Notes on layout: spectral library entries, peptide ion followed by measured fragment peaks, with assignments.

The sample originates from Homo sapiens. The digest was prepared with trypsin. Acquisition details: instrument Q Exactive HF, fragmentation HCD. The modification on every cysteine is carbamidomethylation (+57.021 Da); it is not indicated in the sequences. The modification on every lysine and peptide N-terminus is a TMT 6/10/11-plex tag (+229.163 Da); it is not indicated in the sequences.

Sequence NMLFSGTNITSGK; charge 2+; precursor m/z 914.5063
110.072 34
120.081 10 immonium F
138.055 15
159.139 5
168.066 5
173.150 5
175.119 7
175.156 5
176.160 10
186.153 7
188.160 11
204.087 5
209.252 23
216.098 5 int. TN
230.170 100 whole tag
230.177 27
248.181 16
248.187 27
316.218 9 a1
344.213 60 b1
376.276 19 y1
384.296 7
433.297 14 y2
447.259 28 a2
475.254 57 b2
520.330 24 y3
560.343 10 a3
588.337 40 b3
621.377 26 y4
660.321 11
707.411 9 a4
734.462 6 y5
735.407 15 b4
822.438 7 b5
848.505 6 y6
980.507 5 b7
1006.573 6 y8
1093.603 9 y9
1094.550 10 b8
1241.676 6
Estimated probability: 99%

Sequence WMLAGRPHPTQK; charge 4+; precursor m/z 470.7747
110.072 93 immonium H
115.087 10
120.081 9
171.113 15
173.150 8
175.119 6
185.127 9 int. LA
188.160 8
207.124 18 int. PH-CO
230.170 100 whole tag
230.177 19
235.119 13 int. PH
236.150 18
248.181 21
248.187 9
376.276 55 y1
384.297 9
388.255 7 a1
400.283 12
416.250 29 b1
459.292 12
472.770 20 b6 2+
487.308 22 y2-NH3
491.284 10
504.334 44 y2
531.323 12
547.290 34 b2
575.829 46
589.827 18 b8 2+
605.382 37 y3
610.857 7 y9 2+
615.367 13
660.374 17 b3
702.435 11 y4
731.412 9 b4
782.549 19
927.508 9 b6-NH3
993.525 10
995.532 7
996.535 7
Estimated probability: 99%

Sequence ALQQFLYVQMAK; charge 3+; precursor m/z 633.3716
110.072 26
119.049 10
120.081 73 immonium F
136.076 100 immonium Y
167.082 6
230.171 67 whole tag
230.177 7
235.144 9
248.181 51
271.679 11
280.192 9
301.207 13 b1
315.259 10
335.708 12
343.254 21
376.276 61 y1
409.242 7
414.292 24 b2
443.282 18
447.313 51 y2
475.345 10
490.323 33
542.351 41 b3
559.378 9
578.354 33 y3
587.376 12
625.392 11
642.415 10 a4
653.386 35 b4-NH3
670.409 92 b4
689.385 13 y4-NH3
694.406 7
706.412 19 y4
752.455 11
789.483 16 a5
805.481 10 y5
817.477 58 b5
866.498 14
930.562 34 b6
1093.625 7 b7
Estimated probability: 99%

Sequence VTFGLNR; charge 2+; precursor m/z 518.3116
110.072 10
112.087 7 immonium R-NH3
116.071 5
120.081 17 immonium F
143.118 5
158.092 11 y1-NH3
159.092 10
173.150 7
175.119 29 y1
186.153 8
188.160 6
221.128 6
230.170 100 whole tag
230.176 10
255.109 8
272.135 14 y2-NH3
301.243 12 a1
306.145 7 int. TFG
329.238 13 b1
333.215 6
344.213 14
361.210 5
376.276 17
430.286 12 b2
442.240 5 y4-NH3
457.297 7
463.307 6
561.327 6
577.355 10 b3
606.336 5 y5
617.327 6
634.376 35 b4
674.448 5
707.383 12 y6
719.466 6
806.453 5
877.489 10
880.498 7
881.497 21
881.544 6
Estimated probability: 99%

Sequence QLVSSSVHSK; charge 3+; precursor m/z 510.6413
110.072 100 immonium H
166.061 4
173.150 5
209.128 7
225.098 7 int. HS
230.170 40 whole tag
230.177 4
237.135 4 int. VH
248.181 4
291.682 15 y3-H2O 2+
300.687 15 y3 2+
329.210 4
330.233 6 a1
331.218 4
358.229 31 b1
359.213 4
376.276 25 y1
443.318 4 a2
445.297 5 y2-H2O
463.308 83 y2
471.313 47 b2
473.292 6
542.386 4 a3
570.381 31 b3
600.367 22 y3
639.403 7 b4-H2O
657.413 17 b4
716.450 4 a5
726.435 17 b5-H2O
744.445 15 b5
795.456 6
803.482 9 a6
813.467 22 b6-H2O
831.477 21 b6
861.447 4
861.523 5
862.525 7
864.534 5
902.551 4
912.533 5 b7-H2O
Estimated probability: 99%